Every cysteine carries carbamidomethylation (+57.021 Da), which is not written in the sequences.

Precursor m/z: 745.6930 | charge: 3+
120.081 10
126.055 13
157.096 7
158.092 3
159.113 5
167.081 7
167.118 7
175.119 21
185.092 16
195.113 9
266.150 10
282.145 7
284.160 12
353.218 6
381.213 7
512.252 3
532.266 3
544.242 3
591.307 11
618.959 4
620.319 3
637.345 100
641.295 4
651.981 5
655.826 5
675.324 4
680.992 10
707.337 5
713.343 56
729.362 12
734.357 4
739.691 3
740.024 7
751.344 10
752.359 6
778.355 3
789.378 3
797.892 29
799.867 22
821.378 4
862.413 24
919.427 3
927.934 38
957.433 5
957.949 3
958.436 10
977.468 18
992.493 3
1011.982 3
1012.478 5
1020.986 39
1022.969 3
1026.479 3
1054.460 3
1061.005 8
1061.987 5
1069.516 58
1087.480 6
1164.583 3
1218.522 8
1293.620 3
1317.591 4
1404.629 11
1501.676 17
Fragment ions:
ion	m/z
y(1)+ +R	175.119
y(5)+	637.345
y(10)++	591.307
y(11)++ +E	655.826
y(12)++ +F	729.362
y(13)++ +H	797.892
y(14)++ +E	862.413
y(15)++ +M	927.934
y(16)++ +V	977.468
y(16)+++	651.981
y(17)++ +S	1020.986
y(17)+++	680.992
y(18)++ +P	1069.516
y(18)+++	713.343
b(2)+ +PP	195.113
b(3)+ +S	282.145
b(4)+ +V	381.213
b(5)+ +M	512.252
b(6)+ +E	641.295
b(7)+ +H	778.355
b(9)+ +FE	1054.460
b(14)++	799.867
y(1)-NH3+	158.092
y(5)-NH3+	620.319
y(6)-H2O+	734.357
y(8)-NH3+	992.493
y(9)-NH3++	532.266
y(10)-NH3+	1164.583
y(11)-NH3+	1293.620
y(13)-NH3++	789.378
y(15)-NH3++	919.427
y(17)-H2O++	1011.982
y(17)-NH3++	1012.478
y(18)-NH3++	1061.005
a(2)+	167.118
a(4)+	353.218
prec-H2O+++	739.691
prec-NH3+++	740.024
int. PS-CO	157.096
int. PS-H2O	167.081
int. PS	185.092
int. PSV-H2O	266.150
int. PSV	284.160
int. PSVME	544.242
immonium F	120.081
Peptide call: PPSVMEHFETATRDPAFFR (prob. 99%)
Modified residues: none; Chemical formula: C101H147N27O29S; Calculated monoisotopic mass: 2234.0579 Da; Matched intensity: 83%; Backbone bonds with an ion: 11 of 18; Precursor neutral mass: 2234.057 Da; Peptide ends: one end was not made by the enzyme

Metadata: Protein cleavage by trypsin. Spectra were acquired on Q Exactive HF.